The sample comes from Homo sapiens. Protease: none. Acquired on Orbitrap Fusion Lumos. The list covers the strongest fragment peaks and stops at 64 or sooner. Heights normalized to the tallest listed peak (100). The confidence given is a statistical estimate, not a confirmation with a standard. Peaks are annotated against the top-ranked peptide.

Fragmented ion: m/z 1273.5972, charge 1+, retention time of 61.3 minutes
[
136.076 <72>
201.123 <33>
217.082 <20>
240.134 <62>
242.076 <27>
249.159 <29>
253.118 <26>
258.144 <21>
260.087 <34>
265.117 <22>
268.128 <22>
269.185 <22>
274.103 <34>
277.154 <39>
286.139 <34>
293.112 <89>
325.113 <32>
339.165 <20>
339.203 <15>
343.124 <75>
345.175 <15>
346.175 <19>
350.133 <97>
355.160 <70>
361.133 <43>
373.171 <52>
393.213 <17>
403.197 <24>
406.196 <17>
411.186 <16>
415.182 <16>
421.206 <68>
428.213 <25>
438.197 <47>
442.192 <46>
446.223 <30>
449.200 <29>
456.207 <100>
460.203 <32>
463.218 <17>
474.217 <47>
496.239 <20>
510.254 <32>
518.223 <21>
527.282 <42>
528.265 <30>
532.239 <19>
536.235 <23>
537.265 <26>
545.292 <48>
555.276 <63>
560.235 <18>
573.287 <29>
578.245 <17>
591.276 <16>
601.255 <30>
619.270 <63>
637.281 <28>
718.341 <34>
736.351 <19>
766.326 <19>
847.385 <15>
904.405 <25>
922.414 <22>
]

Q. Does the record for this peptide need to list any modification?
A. No.

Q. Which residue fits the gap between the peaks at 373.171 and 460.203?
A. Observed difference: 87.032. Matching residue: serine (S). Residue mass: 87.032.

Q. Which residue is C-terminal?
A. Y = tyrosine.

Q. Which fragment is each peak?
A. y2+ +AY (253.118), b2+ +VT (201.123), b4+ +DG (373.171), b5+ +S (460.203), b6+ +L (573.287), b7+ +Y (736.351), b9+ +EG (922.414), b6-H2O+ (555.276), b7-H2O+ (718.341), b8-H2O+ (847.385), b9-H2O+ (904.405), a4+ (345.175), a6+ (545.292), immonium Y (136.076)

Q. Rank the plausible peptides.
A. VTDGSLYEGVAY - confident, 98%

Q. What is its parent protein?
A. Dermatan-sulfate epimerase (DSE, Q9UL01), residues 250 to 261.